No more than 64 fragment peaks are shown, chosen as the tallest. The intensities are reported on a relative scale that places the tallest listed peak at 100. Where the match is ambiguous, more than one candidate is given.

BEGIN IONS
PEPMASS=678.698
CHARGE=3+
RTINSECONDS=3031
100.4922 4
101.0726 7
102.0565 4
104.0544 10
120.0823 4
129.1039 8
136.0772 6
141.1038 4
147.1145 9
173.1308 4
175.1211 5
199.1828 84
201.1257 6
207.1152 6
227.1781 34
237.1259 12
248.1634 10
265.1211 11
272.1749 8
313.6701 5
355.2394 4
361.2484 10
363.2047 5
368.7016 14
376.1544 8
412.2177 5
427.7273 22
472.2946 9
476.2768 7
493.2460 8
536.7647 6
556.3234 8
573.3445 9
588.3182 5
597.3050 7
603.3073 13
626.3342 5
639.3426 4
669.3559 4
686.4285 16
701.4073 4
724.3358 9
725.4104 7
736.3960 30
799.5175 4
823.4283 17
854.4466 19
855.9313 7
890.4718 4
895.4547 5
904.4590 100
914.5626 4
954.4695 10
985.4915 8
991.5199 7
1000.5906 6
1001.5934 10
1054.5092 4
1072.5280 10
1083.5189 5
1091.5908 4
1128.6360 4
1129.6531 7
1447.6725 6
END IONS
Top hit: ILPGDRVTVEMSPYDLTK 0.99
PTMs: none
Chemical formula: C90H148N22O29S
Bond coverage: 11 of 17
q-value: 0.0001
Source protein: Translation initiation factor IF-1 (infA, A0AB35G0H3)
Location: 46-63
Protein's organism: Leuconostoc gelidum
Precursor neutral mass: 2033.072 Da
Residues the ladder does not order: G4-V9
What each peak is:
102.06 immonium E
104.05 immonium M
129.10 y1-H2O
136.08 immonium Y
147.11 y1
173.13 VT-CO internal
199.18 a2
201.13 VT internal
227.18 b2
248.16 y2
361.25 y3
368.70 y6 2+
376.15 PYD internal
412.22 y7 2+
476.28 y4
603.31 y16 3+
626.33 PGDRVT internal
639.34 y5
736.40 y6
823.43 y7
855.93 y15 2+
895.45 y16-H2O 2+
904.46 y16 2+
954.47 y8
1083.52 y9
Likely also present: LIQSNIITPLSR (2+, m/z 677.91): y1 175.12, b3 355.24, y4 472.29, y5 573.34, y6 686.43, y7 799.52, y9 1000.59

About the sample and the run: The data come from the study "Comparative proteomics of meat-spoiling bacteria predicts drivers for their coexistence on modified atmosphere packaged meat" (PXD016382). Conditions of this sample: material: bacterial cells; medium: meat simulation medium; time: exponential growth phase. The peptides result from digestion with trypsin. Data were collected with HCD fragmentation on Q Exactive HF-X.